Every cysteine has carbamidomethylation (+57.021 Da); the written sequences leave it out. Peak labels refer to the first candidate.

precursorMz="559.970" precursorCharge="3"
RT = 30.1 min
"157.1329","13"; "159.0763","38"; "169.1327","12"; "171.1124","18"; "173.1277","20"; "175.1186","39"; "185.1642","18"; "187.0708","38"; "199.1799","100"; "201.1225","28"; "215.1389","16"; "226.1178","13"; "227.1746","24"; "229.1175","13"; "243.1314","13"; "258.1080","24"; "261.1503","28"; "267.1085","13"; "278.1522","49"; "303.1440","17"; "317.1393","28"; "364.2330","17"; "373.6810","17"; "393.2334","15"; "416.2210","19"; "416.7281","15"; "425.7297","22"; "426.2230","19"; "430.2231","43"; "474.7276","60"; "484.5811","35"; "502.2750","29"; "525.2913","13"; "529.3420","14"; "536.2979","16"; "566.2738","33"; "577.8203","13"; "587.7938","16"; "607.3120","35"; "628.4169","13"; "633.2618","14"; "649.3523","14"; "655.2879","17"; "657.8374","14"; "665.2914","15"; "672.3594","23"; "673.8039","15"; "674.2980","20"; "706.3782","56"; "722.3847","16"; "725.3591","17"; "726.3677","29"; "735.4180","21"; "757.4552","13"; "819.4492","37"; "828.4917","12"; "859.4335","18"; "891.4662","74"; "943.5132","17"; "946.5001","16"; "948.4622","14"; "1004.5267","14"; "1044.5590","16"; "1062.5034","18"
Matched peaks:
* 278.1522 = y2 +MK
* 607.3120 = y5 +TVE
* 706.3782 = y6 +V
* 657.8374 = y12²⁺
* 726.3677 = y13²⁺ +H
* 484.5811 = y13³⁺
* 227.1746 = b2 +LL
* 364.2330 = b3 +H
* 722.3847 = b7
* 859.4335 = b8 +H
* 430.2231 = b8²⁺
* 536.2979 = b10²⁺ +IV
* 577.8203 = b11-H2O²⁺
* 199.1799 = a2
Call: LLHEATGHIVTVEMK [confident, 99%]
Modifications: none
Elemental formula: C74H124N20O22S
Share of listed intensity explained: 31%
Backbone bonds with an ion: 7 of 14
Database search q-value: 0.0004
Stretches of unproven order: E4-G7, T11-E13, M14-K15

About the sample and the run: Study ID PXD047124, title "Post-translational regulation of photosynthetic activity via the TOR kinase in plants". The sample derives from Nicotiana benthamiana. Recorded for this sample: material: leaf; treatment: AZD-8055 (TOR inhibitor); dose: 10 µM. The proteins had been digested by trypsin. Peptides were fragmented with HCD and the spectra were recorded on Q Exactive.